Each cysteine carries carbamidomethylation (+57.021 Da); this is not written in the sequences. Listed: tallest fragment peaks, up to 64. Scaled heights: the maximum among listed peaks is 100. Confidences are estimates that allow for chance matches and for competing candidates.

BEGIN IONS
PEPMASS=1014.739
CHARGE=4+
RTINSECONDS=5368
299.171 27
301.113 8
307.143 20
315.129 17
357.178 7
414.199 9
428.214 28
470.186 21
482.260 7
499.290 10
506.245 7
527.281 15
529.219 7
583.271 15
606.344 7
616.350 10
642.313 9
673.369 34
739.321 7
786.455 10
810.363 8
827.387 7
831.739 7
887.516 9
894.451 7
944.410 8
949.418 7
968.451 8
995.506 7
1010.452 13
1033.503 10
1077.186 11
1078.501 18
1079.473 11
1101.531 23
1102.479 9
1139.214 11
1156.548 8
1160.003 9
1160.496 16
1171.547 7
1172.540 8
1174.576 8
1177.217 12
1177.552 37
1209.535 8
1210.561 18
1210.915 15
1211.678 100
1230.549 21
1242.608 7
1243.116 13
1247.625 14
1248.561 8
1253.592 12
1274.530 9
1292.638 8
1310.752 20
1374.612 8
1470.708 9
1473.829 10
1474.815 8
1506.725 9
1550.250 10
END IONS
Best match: LGQEVDNAMSAGADIVHFDVM[Oxidation]DNHYVPNLTIGPLVCK
Match probability: 0.99
Mods: oxidation on M21
Molecular formula: C176H275N47O57S3
Calculated mass: 4054.9227 Da
Explained intensity: 55%
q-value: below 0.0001
Species: Ectocarpus siliculosus
Precursor neutral mass: 4054.927 Da
Order not fixed by the main ion series: L1-Q3, N7-A8, S10-A11, G12-I15, F18-H24, P27-T30, P33-V35, C36-K37
Peak annotations: {"299.17": "b3", "301.11": "internal DNA", "307.14": "y2", "315.13": "internal GQE", "357.18": "internal QEV", "414.20": "internal GQEV", "428.21": "b4", "499.29": "a5", "527.28": "b5", "606.34": "y11^2+", "616.35": "y5", "642.31": "b6", "673.37": "y6", "739.32": "b7-NH3", "786.46": "y7", "810.36": "b8-NH3", "827.39": "b8", "1033.50": "y28^3+", "1077.19": "y29^3+", "1174.58": "y20^2+", "1177.22": "y32^3+", "1177.55": "y32^3+ M+1", "1211.68": "y11", "1243.12": "y21^2+", "1292.64": "y22^2+", "1310.75": "y12", "1470.71": "y26^2+", "1473.83": "y13"}

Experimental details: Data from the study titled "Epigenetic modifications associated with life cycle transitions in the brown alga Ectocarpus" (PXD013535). Species of origin: Ectocarpus siliculosus. Digestion enzyme: trypsin. Which instrument and fragmentation? Q Exactive HF-X and HCD.